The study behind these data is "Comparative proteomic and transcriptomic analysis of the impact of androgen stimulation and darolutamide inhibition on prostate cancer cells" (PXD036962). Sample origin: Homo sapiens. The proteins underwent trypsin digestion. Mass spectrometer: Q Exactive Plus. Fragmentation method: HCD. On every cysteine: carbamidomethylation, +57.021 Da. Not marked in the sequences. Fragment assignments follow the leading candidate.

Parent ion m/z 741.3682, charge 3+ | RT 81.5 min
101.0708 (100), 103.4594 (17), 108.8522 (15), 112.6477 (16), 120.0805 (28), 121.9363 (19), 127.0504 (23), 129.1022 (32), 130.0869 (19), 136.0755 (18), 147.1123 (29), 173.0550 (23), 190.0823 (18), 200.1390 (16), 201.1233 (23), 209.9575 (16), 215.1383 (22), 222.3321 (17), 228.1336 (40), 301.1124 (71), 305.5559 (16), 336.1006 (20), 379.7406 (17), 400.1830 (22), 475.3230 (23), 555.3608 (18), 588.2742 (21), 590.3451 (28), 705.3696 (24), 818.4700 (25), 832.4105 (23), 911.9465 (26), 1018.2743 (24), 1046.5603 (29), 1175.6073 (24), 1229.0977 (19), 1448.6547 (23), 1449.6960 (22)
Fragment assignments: 147.1123 -> y1, 475.3230 -> y4, 590.3451 -> y5, 705.3696 -> y6, 818.4700 -> y7, 1046.5603 -> y9, 1175.6073 -> y10, 911.9465 -> y16++, 173.0550 -> b2, 301.1124 -> b3, 400.1830 -> b4, 129.1022 -> y1-H2O, 130.0869 -> y1-NH3, 101.0708 -> imm Q, 120.0805 -> imm F
Top hit: GDQVLNFSDAEDLIDDSKLK
P(correct): 99%
PTMs: none | Theoretical neutral mass: 2221.0750 Da | Mass error: +3.5 ppm | Matched intensity: 52% | Bond coverage: 10 of 19 | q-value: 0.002 | Protein's organism: Homo sapiens | Precursor neutral mass: 2221.083 Da